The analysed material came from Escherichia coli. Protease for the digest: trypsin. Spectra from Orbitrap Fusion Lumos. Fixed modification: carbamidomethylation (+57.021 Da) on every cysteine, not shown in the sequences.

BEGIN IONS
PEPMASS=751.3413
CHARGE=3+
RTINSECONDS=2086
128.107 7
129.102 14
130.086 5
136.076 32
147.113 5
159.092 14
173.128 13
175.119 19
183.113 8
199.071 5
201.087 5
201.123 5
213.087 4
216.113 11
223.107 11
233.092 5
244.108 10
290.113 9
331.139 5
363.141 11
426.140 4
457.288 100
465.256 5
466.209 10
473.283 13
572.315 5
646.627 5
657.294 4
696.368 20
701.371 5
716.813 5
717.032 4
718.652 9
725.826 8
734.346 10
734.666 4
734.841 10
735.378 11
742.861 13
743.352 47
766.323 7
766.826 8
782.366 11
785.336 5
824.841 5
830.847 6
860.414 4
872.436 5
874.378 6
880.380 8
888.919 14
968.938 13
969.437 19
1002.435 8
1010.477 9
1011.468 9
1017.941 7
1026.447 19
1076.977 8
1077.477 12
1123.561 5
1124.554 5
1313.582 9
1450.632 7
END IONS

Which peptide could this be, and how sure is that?
1. VTDCGGVLHCFTEDRETAGK | almost certain

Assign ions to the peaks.
969.437 (y17(2+)+i) | 1026.447 (y18(2+)) | 888.919 (y16(2+)) | 129.102 (y1-18) | 173.128 (a2) | 968.938 (y17(2+)) | 1077.477 (y19(2+)+i) | 782.366 (y13(2+)) | 1313.582 (y11) | 725.826 (y12(2+)) | 1076.977 (y19(2+)) | 183.113 (b2-18) | 1450.632 (y12) | 1017.941 (y18-17(2+)) | 874.378 (b15(2+)) | 147.113 (y1) | 130.086 (y1-17) | 716.813 (y12-18(2+)) | 201.123 (b2) | 657.294 (y11(2+)) | 860.414 (y15(2+))

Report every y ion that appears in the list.
y1, y11, y12, y13, y15, y16, y17, y18 and y19.